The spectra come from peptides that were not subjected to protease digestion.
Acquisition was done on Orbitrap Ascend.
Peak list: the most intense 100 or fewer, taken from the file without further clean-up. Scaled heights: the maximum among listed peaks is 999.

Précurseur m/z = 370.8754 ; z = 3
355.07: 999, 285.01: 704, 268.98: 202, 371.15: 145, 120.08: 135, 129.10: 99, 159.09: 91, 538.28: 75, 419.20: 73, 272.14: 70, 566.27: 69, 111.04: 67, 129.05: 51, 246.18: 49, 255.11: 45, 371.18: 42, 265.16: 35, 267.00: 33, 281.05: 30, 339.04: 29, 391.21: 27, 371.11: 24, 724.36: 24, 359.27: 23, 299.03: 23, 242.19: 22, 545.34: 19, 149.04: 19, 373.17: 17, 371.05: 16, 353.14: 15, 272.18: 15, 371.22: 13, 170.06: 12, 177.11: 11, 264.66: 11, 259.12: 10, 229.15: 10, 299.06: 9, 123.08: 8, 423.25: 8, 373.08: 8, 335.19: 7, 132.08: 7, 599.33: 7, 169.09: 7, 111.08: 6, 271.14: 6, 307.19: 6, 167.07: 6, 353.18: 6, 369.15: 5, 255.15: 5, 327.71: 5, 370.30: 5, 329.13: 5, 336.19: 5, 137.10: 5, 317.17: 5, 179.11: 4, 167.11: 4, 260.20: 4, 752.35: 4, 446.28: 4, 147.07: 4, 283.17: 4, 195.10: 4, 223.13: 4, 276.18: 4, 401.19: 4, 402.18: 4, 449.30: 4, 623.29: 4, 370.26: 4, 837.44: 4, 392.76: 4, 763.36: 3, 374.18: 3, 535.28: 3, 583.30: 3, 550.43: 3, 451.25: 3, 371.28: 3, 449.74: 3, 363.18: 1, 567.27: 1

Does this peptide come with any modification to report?
No, nothing to report.

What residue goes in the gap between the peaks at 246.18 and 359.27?
The gap amounts to 113.09; the matching residue is leucine or isoleucine (L/I) at residue mass 113.08.

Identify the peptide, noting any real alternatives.
DRFFWLKV (0.99)

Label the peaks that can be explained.
120.08 -> imm F; 159.09 -> imm W; 229.15 -> y2-NH3; 246.18 -> y2; 255.11 -> b2-NH3; 264.66 -> y4-NH3^2; 272.14 -> b2; 359.27 -> y3; 391.21 -> a3; 401.19 -> b3-H2O; 402.18 -> b3-NH3; 419.20 -> b3; 538.28 -> a4; 545.34 -> y4; 566.27 -> b4; 567.27 -> b4 M+1; 752.35 -> b5